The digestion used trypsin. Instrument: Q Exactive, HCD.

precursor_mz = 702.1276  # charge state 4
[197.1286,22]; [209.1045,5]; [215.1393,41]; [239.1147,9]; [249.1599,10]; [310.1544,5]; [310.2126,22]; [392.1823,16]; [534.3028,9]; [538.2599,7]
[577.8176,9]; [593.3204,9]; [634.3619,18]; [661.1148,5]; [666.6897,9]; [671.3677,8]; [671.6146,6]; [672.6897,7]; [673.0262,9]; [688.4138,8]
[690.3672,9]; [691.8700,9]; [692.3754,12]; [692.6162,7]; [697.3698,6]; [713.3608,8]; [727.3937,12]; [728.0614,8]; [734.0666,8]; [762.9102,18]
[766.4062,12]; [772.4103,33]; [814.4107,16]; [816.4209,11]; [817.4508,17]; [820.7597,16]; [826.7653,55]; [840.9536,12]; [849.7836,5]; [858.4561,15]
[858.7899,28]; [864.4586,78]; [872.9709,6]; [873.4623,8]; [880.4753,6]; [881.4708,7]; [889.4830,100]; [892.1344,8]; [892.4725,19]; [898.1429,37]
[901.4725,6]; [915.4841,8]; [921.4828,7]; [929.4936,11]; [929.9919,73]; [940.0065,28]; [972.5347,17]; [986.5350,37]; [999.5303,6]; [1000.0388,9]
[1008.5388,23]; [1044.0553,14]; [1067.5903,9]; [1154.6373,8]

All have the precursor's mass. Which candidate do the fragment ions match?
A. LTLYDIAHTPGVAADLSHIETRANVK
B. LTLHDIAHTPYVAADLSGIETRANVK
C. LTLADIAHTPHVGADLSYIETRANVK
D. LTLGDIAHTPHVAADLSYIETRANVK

It's A: LTLYDIAHTPGVAADLSHIETRANVK. b and y ions with a match: 23 for A, 8 for B, 6 for C and 6 for D.

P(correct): 99%
Matched peaks: 197.1286 -> b2-H2O; 209.1045 -> int(AH); 215.1393 -> b2; 239.1147 -> int(HT); 310.2126 -> b3-H2O; 392.1823 -> int(LYD); 534.3028 -> y9²⁺; 577.8176 -> y10²⁺; 593.3204 -> y17³⁺; 634.3619 -> y11²⁺; 672.6897 -> y19³⁺; 673.0262 -> y19³⁺ isotope; 688.4138 -> y6; 691.8700 -> y12²⁺; 692.3754 -> y12²⁺ isotope; 727.3937 -> y13²⁺; 734.0666 -> y21³⁺; 762.9102 -> y14²⁺; 772.4103 -> y22³⁺; 817.4508 -> y7; 826.7653 -> y23³⁺; 840.9536 -> y16²⁺; 864.4586 -> y24³⁺; 880.4753 -> y17-H2O²⁺; 889.4830 -> y17²⁺; 898.1429 -> y25³⁺; 940.0065 -> y18²⁺; 999.5303 -> y19-H2O²⁺; 1000.0388 -> y19-H2O²⁺ isotope; 1008.5388 -> y19²⁺; 1044.0553 -> y20²⁺; 1067.5903 -> y9; 1154.6373 -> y10